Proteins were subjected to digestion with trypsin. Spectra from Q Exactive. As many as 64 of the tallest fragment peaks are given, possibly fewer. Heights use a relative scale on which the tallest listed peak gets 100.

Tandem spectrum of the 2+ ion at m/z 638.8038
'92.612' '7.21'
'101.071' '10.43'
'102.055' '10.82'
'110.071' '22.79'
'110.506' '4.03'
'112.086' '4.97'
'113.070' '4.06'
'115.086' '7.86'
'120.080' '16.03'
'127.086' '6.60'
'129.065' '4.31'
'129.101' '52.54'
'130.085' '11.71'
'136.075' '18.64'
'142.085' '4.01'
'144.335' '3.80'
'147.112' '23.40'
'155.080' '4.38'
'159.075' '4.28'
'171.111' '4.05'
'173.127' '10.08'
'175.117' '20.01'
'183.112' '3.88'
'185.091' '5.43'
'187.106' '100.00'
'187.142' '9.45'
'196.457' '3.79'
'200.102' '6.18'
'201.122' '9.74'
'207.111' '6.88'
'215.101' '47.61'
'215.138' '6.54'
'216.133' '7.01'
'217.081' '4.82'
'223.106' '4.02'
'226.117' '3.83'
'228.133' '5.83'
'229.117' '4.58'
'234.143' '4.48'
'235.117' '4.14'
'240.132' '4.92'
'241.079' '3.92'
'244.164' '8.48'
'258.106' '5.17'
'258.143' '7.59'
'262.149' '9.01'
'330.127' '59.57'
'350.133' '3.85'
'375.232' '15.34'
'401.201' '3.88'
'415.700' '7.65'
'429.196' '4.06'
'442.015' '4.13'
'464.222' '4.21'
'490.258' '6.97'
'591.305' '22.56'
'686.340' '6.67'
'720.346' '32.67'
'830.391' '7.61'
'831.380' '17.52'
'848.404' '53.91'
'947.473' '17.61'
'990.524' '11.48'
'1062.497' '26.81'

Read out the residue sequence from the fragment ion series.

A precursor at m/z 638.8038 with charge 2+ means a neutral mass of 1275.593 Da.

Start at 19.018 (water plus a proton) and follow the y series from the C-terminus:
y1 175.117: +156.099 = R
y2 262.149: +87.032 = S
y3 375.232: +113.083 = L/I
y4 490.258: +115.026 = D
y5 591.305: +101.047 = T
y6 720.346: +129.041 = E
y7 848.404: +128.058 = Q
y8 947.473: +99.069 = V
y9 1062.497: +115.024 = D
Delta (MH+ - last y): 214.10 = maybe D + V; order not shown

b series, read from the N-terminus, beginning at a proton (1.007):
b2 215.101: +214.094 = maybe D + V; order not shown
b3 330.127: +115.026 = D
b4 429.196: +99.069 = V

Putting the steps together: [gap 214.094]DVQETDLSR. This is not a full sequence. L is written for L/I.

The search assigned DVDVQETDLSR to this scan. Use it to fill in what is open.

- DV: calculated 214.095, observed 214.094
The whole peptide comes to 1275.594 Da, against 1275.593 measured.

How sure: confident
Fragment ions:
- Q immonium, 101.071
- E immonium, 102.055
- R-NH3 immonium, 112.086
- int. LS-CO, 173.127
- y1, 175.117
- int. LS-H2O, 183.112
- a2, 187.106
- int. LS, 201.122
- b2, 215.101
- int. TD, 217.081
- int. VQ, 228.133
- int. DL, 229.117
- int. QE, 258.106
- y2, 262.149
- b3, 330.127
- y3, 375.232
- a4, 401.201
- y7-H2O++, 415.700
- b4, 429.196
- y4, 490.258
- y5, 591.305
- y6, 720.346
- y7-H2O, 830.391
- y7-NH3, 831.380
- y7, 848.404
- y8, 947.473
- y9, 1062.497